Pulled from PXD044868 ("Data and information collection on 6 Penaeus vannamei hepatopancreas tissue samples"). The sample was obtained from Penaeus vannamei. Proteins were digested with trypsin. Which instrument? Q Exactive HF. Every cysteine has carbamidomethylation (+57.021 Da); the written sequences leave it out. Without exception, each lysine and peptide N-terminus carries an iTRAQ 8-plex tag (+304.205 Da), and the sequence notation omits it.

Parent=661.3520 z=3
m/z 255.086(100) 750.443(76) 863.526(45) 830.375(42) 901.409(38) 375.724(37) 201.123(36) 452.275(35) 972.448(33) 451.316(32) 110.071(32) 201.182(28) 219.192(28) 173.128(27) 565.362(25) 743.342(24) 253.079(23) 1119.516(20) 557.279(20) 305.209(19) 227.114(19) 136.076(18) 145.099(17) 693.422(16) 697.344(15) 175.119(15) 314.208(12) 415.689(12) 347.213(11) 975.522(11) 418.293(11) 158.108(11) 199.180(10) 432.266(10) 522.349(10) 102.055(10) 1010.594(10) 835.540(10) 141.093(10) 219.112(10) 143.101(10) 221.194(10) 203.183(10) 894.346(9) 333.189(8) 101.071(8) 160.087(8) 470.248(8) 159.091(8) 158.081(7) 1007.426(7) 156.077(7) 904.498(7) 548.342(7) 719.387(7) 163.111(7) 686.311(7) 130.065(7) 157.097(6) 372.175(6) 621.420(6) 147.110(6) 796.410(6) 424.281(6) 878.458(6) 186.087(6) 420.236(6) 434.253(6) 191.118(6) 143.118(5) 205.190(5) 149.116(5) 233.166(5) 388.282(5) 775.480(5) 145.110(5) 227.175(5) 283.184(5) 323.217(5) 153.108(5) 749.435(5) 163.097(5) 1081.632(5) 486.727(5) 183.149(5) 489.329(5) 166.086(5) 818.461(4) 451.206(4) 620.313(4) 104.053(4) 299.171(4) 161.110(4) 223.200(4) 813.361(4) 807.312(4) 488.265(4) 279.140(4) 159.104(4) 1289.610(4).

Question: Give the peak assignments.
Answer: 175.12 [y1 +R] | 333.19 [y3 +SA] | 470.25 [y4 +H] | 557.28 [y5 +S] | 279.14 [y5^2] | 686.31 [y6 +E] | 743.34 [y7 +G] | 372.18 [y7^2] | 830.38 [y8 +S] | 415.69 [y8^2] | 901.41 [y9 +A] | 451.21 [y9^2] | 972.45 [y10 +A] | 486.73 [y10^2] | 1119.52 [y11 +F] | 1289.61 [y13 +GL] | 452.28 [b1 +F] | 565.36 [b2 +L] | 693.42 [b3 +Q] | 750.44 [b4 +G] | 863.53 [b5 +L] | 1010.59 [b6 +F] | 1081.63 [b7 +A] | 227.11 [y4-NH3^2] | 424.28 [a1] | 299.17 [internal-LQG] | 101.07 [immonium Q] | 102.06 [immonium E] | 110.07 [immonium H] | 305.21 [intact tag]

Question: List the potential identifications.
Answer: FLQGLFAASGESHSAR, probability 0.99

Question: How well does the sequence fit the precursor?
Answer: The theoretical value, m/z 661.3514, yields a relative error of +0.9 ppm.

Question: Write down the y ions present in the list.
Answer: y1, y3, y4, y5, y6, y7, y8, y9, y10, y11 and y13.

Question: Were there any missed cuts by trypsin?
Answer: Zero.

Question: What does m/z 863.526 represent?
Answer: It is b5 at m/z 863.526: the first 5 residues (FLQGL), charge 1+.